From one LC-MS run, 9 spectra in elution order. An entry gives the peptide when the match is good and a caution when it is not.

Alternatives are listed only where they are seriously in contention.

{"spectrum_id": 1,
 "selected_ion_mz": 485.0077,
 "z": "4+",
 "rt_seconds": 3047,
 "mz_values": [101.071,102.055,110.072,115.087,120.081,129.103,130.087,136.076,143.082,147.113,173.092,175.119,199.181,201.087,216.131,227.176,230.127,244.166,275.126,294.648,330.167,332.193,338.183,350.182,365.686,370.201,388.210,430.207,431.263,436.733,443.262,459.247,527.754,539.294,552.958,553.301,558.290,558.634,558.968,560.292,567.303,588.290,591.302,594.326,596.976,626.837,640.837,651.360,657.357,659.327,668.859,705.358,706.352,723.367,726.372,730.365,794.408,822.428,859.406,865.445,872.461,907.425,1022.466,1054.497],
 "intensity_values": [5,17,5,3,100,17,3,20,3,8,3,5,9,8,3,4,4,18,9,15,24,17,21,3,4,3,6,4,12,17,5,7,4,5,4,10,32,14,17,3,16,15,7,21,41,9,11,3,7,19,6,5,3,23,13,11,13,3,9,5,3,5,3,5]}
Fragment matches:
mz,ion
120.081,immonium F
558.290,y5
136.076,immonium Y
244.166,y2
129.103,y1-H2O
102.055,immonium E
567.303,b9++
640.837,b10++
199.181,a2
147.113,y1
657.357,y6
101.071,immonium Q
443.262,y4
227.176,b2
130.087,y1-NH3
Best hit: LLKN(deam)QRESYFVDAQPK, probability 0.65; or LLKNQ(deam)RESYFVDAQPK, probability 0.20

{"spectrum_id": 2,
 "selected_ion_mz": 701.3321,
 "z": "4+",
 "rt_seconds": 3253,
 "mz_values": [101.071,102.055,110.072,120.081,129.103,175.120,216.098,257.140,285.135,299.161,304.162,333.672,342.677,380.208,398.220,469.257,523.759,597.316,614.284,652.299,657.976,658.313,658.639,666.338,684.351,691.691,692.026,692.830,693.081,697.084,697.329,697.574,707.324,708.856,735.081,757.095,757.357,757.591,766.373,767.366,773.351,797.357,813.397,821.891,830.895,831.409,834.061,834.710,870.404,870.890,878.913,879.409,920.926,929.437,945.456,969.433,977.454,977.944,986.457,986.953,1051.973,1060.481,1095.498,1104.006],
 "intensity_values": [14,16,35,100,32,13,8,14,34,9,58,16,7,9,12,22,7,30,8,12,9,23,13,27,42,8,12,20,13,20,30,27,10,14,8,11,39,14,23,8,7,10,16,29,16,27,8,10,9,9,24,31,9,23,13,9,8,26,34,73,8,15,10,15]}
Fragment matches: none
Best hit: unidentified

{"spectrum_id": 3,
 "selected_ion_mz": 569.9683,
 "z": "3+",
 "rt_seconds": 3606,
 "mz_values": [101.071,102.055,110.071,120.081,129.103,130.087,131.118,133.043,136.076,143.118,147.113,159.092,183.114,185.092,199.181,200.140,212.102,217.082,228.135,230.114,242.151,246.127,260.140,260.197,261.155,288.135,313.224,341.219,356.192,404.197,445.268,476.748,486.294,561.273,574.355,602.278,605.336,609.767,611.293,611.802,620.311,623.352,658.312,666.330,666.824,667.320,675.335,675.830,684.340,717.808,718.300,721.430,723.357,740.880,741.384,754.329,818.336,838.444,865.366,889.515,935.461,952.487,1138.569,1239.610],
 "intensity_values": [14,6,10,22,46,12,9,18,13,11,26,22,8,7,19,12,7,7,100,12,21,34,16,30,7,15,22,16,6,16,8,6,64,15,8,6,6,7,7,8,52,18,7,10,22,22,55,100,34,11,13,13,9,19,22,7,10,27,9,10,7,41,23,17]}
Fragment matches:
mz,ion
228.135,b3
675.830,y11-NH3++
486.294,y4
675.335,y11-H2O++
620.311,y10++
129.103,y1-H2O
952.487,y8
684.340,y11++
260.197,y2
838.444,y7
147.113,y1
1138.569,y9
159.092,immonium W
741.384,y12++ isotope
313.224,a4
242.151,internal IQ
740.880,y12++
623.352,y5
1239.610,y10
341.219,b4
260.140,internal TW-CO
561.273,y9-NH3++
288.135,internal TW
101.071,immonium Q
200.140,a3
130.087,y1-NH3
230.114,internal QT
110.071,immonium H
611.802,b11++
935.461,y8-NH3
212.102,internal QT-H2O
102.055,immonium E
476.748,y8++
605.336,y5-H2O
Best hit: GGLIQTWNSQHPELK, probability 0.99
Bonds covered: 10 of 14
Order taken from the database: G1-L3, S9-Q10, P12-E13

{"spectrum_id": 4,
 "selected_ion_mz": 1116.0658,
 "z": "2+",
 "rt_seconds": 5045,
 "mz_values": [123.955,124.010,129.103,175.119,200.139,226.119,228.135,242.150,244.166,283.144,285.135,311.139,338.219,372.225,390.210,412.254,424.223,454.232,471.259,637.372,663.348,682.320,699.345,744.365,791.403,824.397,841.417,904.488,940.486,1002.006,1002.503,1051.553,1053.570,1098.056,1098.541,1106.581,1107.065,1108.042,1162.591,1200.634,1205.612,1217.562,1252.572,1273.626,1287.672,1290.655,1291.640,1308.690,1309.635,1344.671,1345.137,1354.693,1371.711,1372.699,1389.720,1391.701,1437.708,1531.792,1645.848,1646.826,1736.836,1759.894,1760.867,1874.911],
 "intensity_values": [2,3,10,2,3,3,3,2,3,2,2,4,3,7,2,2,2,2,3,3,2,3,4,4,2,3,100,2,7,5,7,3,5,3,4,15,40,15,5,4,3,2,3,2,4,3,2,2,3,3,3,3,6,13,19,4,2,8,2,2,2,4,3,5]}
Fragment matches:
mz,ion
841.417,y7
1107.065,parent-NH3++
1389.720,b12
1372.699,b12-NH3
1531.792,y13
1002.503,y17++ isotope
940.486,y8
1371.711,b12-H2O
1002.006,y17++
1874.911,y16
1053.570,y9
1287.672,y11
744.365,y6
1200.634,y10
699.345,b6
1759.894,y15
228.135,b2
226.119,internal PQ
200.139,a2
682.320,b6-NH3
824.397,y7-NH3
1290.655,b11
338.219,b3-H2O
471.259,b4
454.232,b4-NH3
1273.626,b11-NH3
175.119,y1
1645.848,y14
390.210,y3
Best hit: QVKN(deam)NNPFSFLVPPQESQR isolated at M+1, probability 0.85
Bonds covered: 13 of 18
Order taken from the database: Q1-V2, P7-F8, P14-E16, S17-Q18

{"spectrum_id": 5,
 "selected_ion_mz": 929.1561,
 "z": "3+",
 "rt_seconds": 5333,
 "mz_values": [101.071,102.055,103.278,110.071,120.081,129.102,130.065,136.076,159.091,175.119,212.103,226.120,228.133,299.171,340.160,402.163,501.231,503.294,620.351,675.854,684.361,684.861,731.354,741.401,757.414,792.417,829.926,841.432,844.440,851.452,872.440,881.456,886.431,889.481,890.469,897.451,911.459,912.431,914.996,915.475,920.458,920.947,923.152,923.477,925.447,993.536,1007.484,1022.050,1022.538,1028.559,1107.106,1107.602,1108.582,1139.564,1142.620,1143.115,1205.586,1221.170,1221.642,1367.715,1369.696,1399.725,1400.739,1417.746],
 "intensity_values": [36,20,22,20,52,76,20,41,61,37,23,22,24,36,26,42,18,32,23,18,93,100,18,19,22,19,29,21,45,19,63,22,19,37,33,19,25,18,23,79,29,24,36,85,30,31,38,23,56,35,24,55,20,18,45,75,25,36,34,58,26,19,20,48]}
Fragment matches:
mz,ion
684.861,y12++ isotope
684.361,y12++
915.475,y8
1143.115,y22++ isotope
1367.715,y12
1107.602,y21++ isotope
120.081,immonium F
1417.746,b15
844.440,y7
1142.620,y22++
402.163,b4
1007.484,b11
175.119,y1
889.481,y16++
923.152,parent-NH3+++
101.071,immonium Q
299.171,internal GLQ
1028.559,y9
993.536,y18++
340.160,internal PNQ
1107.106,y21++
228.133,internal GVA
620.351,y5
1022.050,y19++
757.414,y6
110.071,immonium H
1400.739,b15-NH3
1399.725,b15-H2O
897.451,y8-H2O
501.231,b5
675.854,y12-NH3++
Best hit: N(deam)TQGVAGLGHAPISLPNQLASHFGLQR isolated at M+1, probability 0.90
Bonds covered: 13 of 26
Order taken from the database: N1-G4, G7-L8, H10-A11, P12-L15, P16-Q18, F23-Q26

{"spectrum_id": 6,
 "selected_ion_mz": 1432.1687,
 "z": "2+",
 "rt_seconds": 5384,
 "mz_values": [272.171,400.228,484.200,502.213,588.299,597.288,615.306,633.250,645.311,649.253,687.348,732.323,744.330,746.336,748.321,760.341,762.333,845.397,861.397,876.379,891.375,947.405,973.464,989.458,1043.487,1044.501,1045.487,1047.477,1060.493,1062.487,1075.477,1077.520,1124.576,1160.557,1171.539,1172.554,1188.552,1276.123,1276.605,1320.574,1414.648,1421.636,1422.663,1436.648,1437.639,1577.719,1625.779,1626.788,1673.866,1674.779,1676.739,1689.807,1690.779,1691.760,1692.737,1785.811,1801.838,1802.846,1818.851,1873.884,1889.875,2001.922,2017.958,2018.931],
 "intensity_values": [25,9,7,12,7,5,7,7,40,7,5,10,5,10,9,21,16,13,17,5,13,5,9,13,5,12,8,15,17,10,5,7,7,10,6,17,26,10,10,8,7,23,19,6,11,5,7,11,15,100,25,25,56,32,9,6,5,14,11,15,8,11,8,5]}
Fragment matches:
mz,ion
1674.779,y16
645.311,y6
1188.552,b11
272.171,y2
1421.636,y13
760.341,y7
1422.663,parent-H2O++
1060.493,b10
1172.554,y22-NH3++
861.397,b8
762.333,b7
1047.477,y10
1873.884,y18
1802.846,y17
891.375,y8
989.458,b9
502.213,b5
2001.922,y19
1160.557,y11
400.228,y3
1320.574,y12
484.200,b5-H2O
588.299,y5
615.306,b6
1785.811,y17-NH3
1171.539,b11-NH3
1043.487,b10-NH3
744.330,b7-H2O
1577.719,y15
597.288,b6-H2O
Best hit: ISGEDLM(ox)VQAQPGVTC(cam)LGVMN(deam)GGMQPR isolated at M+1, probability 0.90
Bonds covered: 18 of 26
Order taken from the database: I1-D5, G13-V14, G18-V19, G23-M24, P26-R27

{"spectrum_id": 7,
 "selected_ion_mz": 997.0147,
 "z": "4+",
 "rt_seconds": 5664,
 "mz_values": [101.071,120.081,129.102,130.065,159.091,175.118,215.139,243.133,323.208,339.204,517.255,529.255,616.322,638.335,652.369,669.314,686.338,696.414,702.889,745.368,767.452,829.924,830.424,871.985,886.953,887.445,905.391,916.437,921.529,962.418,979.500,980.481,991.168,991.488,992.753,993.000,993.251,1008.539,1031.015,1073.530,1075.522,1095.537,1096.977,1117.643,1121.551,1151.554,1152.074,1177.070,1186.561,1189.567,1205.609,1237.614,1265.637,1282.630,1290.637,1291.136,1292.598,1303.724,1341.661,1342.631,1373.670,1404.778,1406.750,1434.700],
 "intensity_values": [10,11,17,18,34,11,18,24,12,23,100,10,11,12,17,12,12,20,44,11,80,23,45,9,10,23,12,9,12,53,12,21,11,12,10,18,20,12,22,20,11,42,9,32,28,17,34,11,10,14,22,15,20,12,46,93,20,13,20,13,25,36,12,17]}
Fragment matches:
mz,ion
517.255,y4
1291.136,y23++ isotope
767.452,b8
962.418,y8
1290.637,y23++
702.889,b14++
1404.778,b14
159.091,immonium W
1117.643,b12
1121.551,y20++
339.204,internal PIQ
696.414,b7
652.369,b13++
1189.567,y10
1303.724,b13
905.391,y7
921.529,b10
745.368,y6
1075.522,y9
616.322,y5
175.118,y1
1177.070,y21-NH3++
101.071,immonium Q
529.255,y9-H2O++
871.985,b17++
Best hit: GIRVNGVAPGPVWTPIQPASKPAEMIQNLGC(cam)EVPMNR isolated at M+1, probability 0.45; or GIRVNGVAPGPVWTPIQPASKPAEMIQN(deam)LGC(cam)EVPMNR, probability 0.15; or GIRVNGVAPGPVWTPIQPASKPAEMIQ(deam)NLGC(cam)EVPMNR, probability 0.10; or GIRVNGVAPGPVWTPIQ(deam)PASKPAEMIQNLGC(cam)EVPMNR, probability 0.10

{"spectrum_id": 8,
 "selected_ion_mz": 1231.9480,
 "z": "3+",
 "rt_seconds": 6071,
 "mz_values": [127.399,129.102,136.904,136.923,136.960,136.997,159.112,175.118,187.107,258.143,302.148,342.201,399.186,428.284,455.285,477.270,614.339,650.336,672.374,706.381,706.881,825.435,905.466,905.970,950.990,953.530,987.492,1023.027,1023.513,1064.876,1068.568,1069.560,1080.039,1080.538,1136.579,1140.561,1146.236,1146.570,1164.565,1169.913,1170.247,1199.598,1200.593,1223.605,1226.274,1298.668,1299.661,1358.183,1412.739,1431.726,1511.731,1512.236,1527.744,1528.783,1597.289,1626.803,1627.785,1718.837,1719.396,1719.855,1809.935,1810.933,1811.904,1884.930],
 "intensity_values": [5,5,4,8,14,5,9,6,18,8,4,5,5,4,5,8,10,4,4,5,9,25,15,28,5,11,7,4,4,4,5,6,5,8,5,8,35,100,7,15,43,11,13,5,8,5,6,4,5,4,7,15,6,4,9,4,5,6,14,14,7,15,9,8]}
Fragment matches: none
Best hit: unknown

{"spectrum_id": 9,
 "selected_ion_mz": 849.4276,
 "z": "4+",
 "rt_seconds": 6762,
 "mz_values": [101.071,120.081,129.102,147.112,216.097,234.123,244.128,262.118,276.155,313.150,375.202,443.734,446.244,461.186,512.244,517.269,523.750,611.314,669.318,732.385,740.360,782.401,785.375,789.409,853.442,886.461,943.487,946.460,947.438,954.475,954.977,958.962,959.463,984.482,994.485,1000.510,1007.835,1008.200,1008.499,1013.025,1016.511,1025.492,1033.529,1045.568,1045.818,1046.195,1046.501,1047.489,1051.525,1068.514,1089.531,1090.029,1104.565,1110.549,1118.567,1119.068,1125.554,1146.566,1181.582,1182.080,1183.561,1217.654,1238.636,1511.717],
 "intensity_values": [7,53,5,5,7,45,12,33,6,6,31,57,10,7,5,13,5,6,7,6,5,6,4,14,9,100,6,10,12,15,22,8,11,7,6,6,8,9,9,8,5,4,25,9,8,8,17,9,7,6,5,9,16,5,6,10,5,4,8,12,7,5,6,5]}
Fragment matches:
mz,ion
886.461,y9
443.734,y9++
120.081,immonium F
234.123,a2
262.118,b2
375.202,b3
1033.529,y10
954.977,y18++ isotope
1104.565,y11
954.475,y18++
789.409,y8
517.269,y10++
1119.068,y21++ isotope
216.097,internal SQ
101.071,immonium Q
1118.567,y21++
276.155,y2
732.385,y7
313.150,internal PSQ
129.102,y1-H2O
740.360,y14-NH3++
147.112,y1
1217.654,y12
1016.511,y10-NH3
512.244,internal PGSAQA
Best hit: NFLAGSQDNVISQIPSQVQELAFPGSAQAVEK plus a sodium ion in place of a proton (+21.982 Da), site not determined, probability 0.40

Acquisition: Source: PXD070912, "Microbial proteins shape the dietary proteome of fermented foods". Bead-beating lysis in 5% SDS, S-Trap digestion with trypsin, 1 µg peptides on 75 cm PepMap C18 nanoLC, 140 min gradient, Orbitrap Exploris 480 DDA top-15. Sample details: material: tempeh; extract: SDS lysate, S-Trap tryptic peptides. The proteins had been digested by trypsin. Run on Orbitrap Exploris 480, fragmented with HCD.